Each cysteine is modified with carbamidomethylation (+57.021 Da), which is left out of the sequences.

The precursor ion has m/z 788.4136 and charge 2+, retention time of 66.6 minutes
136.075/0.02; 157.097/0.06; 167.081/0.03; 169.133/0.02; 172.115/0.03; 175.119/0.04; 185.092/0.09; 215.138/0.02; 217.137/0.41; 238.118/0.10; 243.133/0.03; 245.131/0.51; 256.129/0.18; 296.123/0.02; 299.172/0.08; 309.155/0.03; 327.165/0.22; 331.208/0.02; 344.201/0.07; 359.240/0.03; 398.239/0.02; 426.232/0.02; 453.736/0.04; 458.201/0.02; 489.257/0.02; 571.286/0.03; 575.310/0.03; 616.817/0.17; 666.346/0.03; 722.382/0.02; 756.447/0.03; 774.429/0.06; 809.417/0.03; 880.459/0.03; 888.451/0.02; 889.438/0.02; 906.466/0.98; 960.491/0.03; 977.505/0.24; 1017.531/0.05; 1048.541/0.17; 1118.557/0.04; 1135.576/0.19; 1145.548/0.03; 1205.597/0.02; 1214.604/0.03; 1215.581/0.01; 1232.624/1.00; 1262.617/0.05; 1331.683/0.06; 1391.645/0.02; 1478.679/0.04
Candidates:
1. MIVPSAAPSFSEALR [0.99]
Formula: C70H114N18O21S | Error: -0.0 ppm | Share of listed intensity explained: 87% | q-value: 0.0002 | Organism: Sordaria macrospora | Neutral mass: 1574.813 Da | Order not fixed by the main ion series: M1-I2, S11-E12, A13-L14
Identified fragments: 175.12 y1; 359.24 y3; 575.31 y5; 722.38 y6; 809.42 y7; 906.47 y8; 453.74 y8++; 977.51 y9; 489.26 y9++; 1048.54 y10; 1135.58 y11; 1232.62 y12; 616.82 y12++; 1331.68 y13; 666.35 y13++; 245.13 b2; 344.20 b3; 888.45 y8-H2O; 889.44 y8-NH3; 1118.56 y11-NH3; 1214.60 y12-H2O; 217.14 a2; 157.10 internal-PS-CO; 167.08 internal-PS-H2O; 185.09 internal-PS; 238.12 internal-PSA-H2O; 256.13 internal-PSA; 327.17 internal-PSAA

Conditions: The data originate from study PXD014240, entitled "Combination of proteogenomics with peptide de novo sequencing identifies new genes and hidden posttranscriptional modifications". Sample species: Sordaria macrospora. Experimental condition: strain: R19027 (wild type); genotype: wild type; genome: PRJNA391581; material: mycelium; time: 7 days; medium: BMM liquid medium; method: trypsin digestion, pH 8. The peptides result from digestion with trypsin.